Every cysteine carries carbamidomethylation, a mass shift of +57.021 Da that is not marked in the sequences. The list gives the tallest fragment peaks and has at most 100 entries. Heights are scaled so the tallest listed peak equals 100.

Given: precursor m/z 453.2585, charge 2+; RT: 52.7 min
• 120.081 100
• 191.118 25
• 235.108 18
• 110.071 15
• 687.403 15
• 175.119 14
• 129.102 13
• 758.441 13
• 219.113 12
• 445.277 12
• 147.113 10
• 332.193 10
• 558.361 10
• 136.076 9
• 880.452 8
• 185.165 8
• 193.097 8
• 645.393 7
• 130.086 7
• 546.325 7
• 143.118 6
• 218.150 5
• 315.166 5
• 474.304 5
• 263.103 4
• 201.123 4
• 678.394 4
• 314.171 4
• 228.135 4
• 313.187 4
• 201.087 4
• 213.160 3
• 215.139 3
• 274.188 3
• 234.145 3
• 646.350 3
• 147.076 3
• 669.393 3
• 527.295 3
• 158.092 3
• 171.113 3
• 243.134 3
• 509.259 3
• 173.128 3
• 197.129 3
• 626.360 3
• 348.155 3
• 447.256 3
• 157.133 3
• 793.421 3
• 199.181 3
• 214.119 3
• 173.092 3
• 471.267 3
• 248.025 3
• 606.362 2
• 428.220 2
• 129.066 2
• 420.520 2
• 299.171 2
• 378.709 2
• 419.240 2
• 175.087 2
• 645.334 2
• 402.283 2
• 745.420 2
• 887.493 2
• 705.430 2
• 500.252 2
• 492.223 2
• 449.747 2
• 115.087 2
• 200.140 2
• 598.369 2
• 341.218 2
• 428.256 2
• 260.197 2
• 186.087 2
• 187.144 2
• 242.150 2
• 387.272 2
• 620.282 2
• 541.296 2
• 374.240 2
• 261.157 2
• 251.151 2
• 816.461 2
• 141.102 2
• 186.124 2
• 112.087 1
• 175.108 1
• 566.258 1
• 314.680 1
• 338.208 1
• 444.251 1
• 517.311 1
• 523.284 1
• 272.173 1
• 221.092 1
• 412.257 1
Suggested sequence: FAEILNAK - 0.99
Mods: none | Precursor mass error: +0.7 ppm | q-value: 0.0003 | From protein: Carbamoyl phosphate synthase small chain (carA, A0A857DJP1) | Residues: 353-360 | Measured neutral mass: 904.502 Da | Order not fixed by the main ion series: none
Interpreted peaks: {"120.081": "Imm-F", "191.118": "a2+", "687.403": "y6+", "129.102": "y1-H2O+", "758.441": "y7+", "219.113": "b2+", "445.277": "y4+", "147.113": "y1+", "332.193": "y3+", "558.361": "y5+", "130.086": "y1-NH3+", "218.150": "y2+", "315.166": "y3-NH3+", "201.123": "y2-NH3+", "314.171": "internal AEI", "228.135": "internal LN", "201.087": "internal AE", "215.139": "internal EI-CO", "669.393": "y6-H2O+", "158.092": "internal NA-CO", "243.134": "internal EI", "348.155": "b3+", "173.092": "internal AE-CO", "299.171": "internal LNA", "200.140": "y2-H2O+", "341.218": "internal ILN", "186.087": "internal NA", "444.251": "parent-H2O++", "412.257": "internal ILNA"}
Likely interfering peptide: RAAEVVLQAMDR (3+), giving y1+ 175.119, y4+ 492.223, b5+ 527.295, y5+ 620.282, b6+ 626.360

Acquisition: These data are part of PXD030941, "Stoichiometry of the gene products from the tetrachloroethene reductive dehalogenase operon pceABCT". Sampled organism(s): Dehalobacter restrictus. Peptides were generated by digestion with trypsin. Precursors were fragmented using HCD; instrument: Orbitrap Exploris 480.